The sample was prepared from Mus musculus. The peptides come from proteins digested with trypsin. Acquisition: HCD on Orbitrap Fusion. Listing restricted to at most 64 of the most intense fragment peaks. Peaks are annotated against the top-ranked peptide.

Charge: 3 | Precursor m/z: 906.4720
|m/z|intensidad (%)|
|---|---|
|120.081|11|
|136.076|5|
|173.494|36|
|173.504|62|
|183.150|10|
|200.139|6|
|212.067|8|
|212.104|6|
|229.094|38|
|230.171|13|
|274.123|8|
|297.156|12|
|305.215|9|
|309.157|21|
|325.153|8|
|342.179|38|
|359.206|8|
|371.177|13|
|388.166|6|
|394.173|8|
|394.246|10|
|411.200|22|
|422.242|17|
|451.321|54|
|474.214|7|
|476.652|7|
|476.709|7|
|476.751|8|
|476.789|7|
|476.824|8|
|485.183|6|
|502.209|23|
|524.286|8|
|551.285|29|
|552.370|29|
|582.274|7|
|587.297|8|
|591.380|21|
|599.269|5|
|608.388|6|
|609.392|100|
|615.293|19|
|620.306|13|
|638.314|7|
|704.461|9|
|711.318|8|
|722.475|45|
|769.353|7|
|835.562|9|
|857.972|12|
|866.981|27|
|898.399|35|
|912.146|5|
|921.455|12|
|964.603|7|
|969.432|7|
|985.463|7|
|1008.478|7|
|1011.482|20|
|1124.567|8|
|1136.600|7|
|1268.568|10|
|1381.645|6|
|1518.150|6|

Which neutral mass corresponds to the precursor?
The calculation (m/z − 1.00728) × 3 returns 2716.394 Da.

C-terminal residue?
Lysine, K.

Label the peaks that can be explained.
212.067	b2-NH3
212.104	internal PN
229.094	b2
274.123	internal LC(+57.02)
305.215	intact tag
309.157	internal PPN
325.153	b3-NH3
342.179	b3
371.177	internal C(+57.02)LP
388.166	internal NLC(+57.02)
422.242	internal PPNI
451.321	y1
474.214	a4
485.183	b4-NH3
502.209	b4
551.285	internal PPNIE
552.370	y2
587.297	a5
591.380	y3-H2O
609.392	y3
615.293	b5
638.314	internal PPNIES
704.461	y4-H2O
722.475	y4
835.562	y5
857.972	y13-H2O(2+)
866.981	y13(2+)
964.603	y6
985.463	b8

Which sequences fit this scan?
1. NNLC(+57.02)LPIC(+57.02)PPNIESMEILGTK(+304.21) 0.99

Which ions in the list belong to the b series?
b2, b3, b4, b5 and b8.

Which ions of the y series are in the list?
y1, y2, y3, y4, y5, y6 and y13.

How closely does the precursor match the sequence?
Theoretical m/z = 906.4714, thus error = +0.7 ppm.

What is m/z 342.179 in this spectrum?
m/z 342.179 is assigned as b3, that is, the first 3 residues (NNL), charge 1+.